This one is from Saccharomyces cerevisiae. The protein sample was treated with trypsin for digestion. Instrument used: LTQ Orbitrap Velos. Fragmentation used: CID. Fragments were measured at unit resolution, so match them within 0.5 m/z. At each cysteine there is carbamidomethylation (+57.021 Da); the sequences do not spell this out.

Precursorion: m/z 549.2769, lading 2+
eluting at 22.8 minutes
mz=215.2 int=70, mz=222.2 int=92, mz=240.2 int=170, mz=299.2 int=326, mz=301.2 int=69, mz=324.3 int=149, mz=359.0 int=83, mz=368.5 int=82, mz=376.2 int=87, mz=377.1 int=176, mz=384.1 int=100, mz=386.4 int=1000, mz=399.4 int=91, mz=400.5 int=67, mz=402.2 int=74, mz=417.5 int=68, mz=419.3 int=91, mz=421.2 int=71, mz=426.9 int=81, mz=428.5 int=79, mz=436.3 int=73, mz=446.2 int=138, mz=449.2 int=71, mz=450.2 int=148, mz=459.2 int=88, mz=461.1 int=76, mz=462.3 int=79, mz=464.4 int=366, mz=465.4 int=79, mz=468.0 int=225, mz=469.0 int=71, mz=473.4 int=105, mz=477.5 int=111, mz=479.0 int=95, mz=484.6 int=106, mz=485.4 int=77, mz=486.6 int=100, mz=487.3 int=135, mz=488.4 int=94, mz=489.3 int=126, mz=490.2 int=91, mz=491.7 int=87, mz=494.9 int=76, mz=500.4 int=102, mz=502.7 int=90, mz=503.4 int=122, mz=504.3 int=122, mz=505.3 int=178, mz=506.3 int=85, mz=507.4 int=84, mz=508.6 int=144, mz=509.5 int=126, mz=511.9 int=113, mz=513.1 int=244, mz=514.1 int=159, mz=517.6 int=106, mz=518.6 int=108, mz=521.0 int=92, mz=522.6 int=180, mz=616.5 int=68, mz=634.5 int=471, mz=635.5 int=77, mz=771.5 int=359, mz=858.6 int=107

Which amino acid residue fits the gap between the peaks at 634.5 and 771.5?
Measured gap 137.0 versus residue mass 137.1: a match to histidine (H).

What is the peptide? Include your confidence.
{"YYHGSHLSK[Label:13C(6)]": 0.98}

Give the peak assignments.
386.4 -> y7²⁺, 634.5 -> y6, 464.4 -> b3, 771.5 -> y7, 299.2 -> a2, 468.0 -> y8²⁺, 240.2 -> y2, 446.2 -> b3-H2O, 503.4 -> b4-H2O, 858.6 -> b7, 465.4 -> b3 iso1, 635.5 -> y6 iso1, 436.3 -> a3, 616.5 -> y6-H2O

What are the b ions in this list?
b3 and b7.

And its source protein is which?
Glycerophosphocholine acyltransferase 1 (GPC1, P48236), residues 37 to 45.

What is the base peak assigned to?
m/z 386.4: y7²⁺, the last 7 residues (HGSHLSK), charge 2+.